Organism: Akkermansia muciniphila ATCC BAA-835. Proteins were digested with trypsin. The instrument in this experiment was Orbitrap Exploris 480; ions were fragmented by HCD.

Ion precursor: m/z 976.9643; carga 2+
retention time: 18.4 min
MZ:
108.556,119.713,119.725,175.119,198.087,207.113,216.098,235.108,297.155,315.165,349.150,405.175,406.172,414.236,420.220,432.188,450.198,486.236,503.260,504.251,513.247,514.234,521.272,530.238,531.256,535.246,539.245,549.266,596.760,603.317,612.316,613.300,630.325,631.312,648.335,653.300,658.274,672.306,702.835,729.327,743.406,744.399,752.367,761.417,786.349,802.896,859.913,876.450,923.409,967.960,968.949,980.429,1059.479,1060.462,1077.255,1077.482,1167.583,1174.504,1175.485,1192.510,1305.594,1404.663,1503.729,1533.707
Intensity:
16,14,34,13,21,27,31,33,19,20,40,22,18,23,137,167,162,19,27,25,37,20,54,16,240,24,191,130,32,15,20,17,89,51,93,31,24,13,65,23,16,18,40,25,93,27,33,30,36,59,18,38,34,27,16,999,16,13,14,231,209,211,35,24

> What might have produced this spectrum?
SFNTVVIDPGHGGHDSGTR
Est. probability: 0.99
Other candidates: none

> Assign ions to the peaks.
y1 (175.119), internal-NT-H2O (198.087), a2 (207.113), internal-NT (216.098), b2 (235.108), internal-NTV-H2O (297.155), internal-NTV (315.165), b3 (349.150), internal-NTVV (414.236), y4 (420.220), b4-H2O (432.188), b4 (450.198), a5 (521.272), y11-H2O++ (530.238), b5-H2O (531.256), y5 (535.246), y11++ (539.245), b5 (549.266), y12++ (596.760), b6-H2O (630.325), b6-NH3 (631.312), b6 (648.335), y13++ (653.300), y6 (672.306), y14++ (702.835), y7 (729.327), b7-H2O (743.406), b7-NH3 (744.399), y15++ (752.367), b7 (761.417), y8 (786.349), y16++ (802.896), y17++ (859.913), b8 (876.450), y9 (923.409), prec-H2O++ (967.960), y10 (980.429), y11-H2O (1059.479), y11-NH3 (1060.462), y11 (1077.482), b11 (1167.583), y12-H2O (1174.504), y12-NH3 (1175.485), y12 (1192.510), y13 (1305.594), y14 (1404.663), y15 (1503.729), b15 (1533.707)